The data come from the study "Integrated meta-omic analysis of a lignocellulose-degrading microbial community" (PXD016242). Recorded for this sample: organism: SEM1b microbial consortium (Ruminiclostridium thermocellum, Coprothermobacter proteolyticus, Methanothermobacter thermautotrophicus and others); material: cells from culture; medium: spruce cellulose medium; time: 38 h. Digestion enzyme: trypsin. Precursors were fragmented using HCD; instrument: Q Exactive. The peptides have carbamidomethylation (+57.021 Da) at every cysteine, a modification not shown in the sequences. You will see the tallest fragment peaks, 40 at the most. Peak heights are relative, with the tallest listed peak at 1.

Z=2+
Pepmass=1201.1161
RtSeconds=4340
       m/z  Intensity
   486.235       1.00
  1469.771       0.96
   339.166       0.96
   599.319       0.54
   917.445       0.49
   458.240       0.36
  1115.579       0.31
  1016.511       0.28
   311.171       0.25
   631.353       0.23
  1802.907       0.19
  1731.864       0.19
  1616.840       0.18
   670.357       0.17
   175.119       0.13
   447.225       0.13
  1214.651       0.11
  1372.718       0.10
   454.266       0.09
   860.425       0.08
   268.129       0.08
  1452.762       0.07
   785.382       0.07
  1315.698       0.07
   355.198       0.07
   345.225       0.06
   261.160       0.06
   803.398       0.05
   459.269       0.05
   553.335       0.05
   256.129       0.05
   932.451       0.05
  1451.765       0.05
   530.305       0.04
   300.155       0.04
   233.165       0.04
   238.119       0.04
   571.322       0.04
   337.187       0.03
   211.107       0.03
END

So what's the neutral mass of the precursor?
Result 2400.218 Da; calc: (m/z − 1.00728) × 2.

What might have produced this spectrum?
[Gln->pyro-Glu]-QVGAFLADFPGTVVVGGGDTANAVR
P(correct): 99%

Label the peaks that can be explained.
y1 = 175.119, y3 = 345.225, y4 = 459.269, y5 = 530.305, y6 = 631.353, y8 = 803.398, y9 = 860.425, y10 = 917.445, y11 = 1016.511, y12 = 1115.579, y13 = 1214.651, y14 = 1315.698, y15 = 1372.718, y16 = 1469.771, y17 = 1616.840, y18 = 1731.864, y19 = 1802.907, b2 = 211.107, b3 = 268.129, b4 = 339.166, b5 = 486.235, b6 = 599.319, b7 = 670.357, b8 = 785.382, b9 = 932.451, y16-H2O = 1451.765, a4 = 311.171, a5 = 458.240, a6 = 571.322, internal FL-CO = 233.165, internal PGT-H2O = 238.119, internal PGT = 256.129, internal FL = 261.160, internal LAD = 300.155, internal PGTV = 355.198, internal FLAD = 447.225, internal PGTVV = 454.266, internal PGTVVV = 553.335, y16-H2O M+1 = 1452.762

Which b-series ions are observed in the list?
b2, b3, b4, b5, b6, b7, b8 and b9.

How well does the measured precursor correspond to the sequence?
The error is +4.3 ppm, given a calculated m/z of 1201.1110.